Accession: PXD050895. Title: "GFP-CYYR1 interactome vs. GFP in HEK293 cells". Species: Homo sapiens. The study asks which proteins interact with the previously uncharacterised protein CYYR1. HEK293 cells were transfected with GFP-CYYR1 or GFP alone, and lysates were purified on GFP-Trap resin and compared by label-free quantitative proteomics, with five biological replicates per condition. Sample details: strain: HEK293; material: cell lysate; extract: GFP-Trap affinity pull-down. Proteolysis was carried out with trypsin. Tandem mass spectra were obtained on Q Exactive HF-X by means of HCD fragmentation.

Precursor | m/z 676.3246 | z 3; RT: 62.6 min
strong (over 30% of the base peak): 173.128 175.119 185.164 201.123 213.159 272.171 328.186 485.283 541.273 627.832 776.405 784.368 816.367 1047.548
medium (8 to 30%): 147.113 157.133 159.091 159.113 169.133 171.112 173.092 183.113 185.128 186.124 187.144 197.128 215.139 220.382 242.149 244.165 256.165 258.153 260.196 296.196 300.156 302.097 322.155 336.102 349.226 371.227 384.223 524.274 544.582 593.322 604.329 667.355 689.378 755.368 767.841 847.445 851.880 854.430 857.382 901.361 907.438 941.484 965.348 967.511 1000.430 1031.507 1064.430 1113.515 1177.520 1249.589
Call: VTIADDYSDPFDAKNDLK, probability 0.90
Mods: none; Elemental formula: C89H135N21O33; Calculated mass: 2025.9531 Da; Intensity explained: 22%; Backbone bonds with an ion: 5 of 17; From protein: SH2 domain-containing adapter protein B (SHB, Q15464); Species: Homo sapiens; Observed mass: 2025.952 Da
Peak identities:
y1+	147.113
y2+	260.196
y9+	1047.548
y9++	524.274
y15++	857.382
b2+	201.123
b2-H2O+	183.113
b3-H2O+	296.196
a2+	173.128
int. IAD	300.156
int. ADD	302.097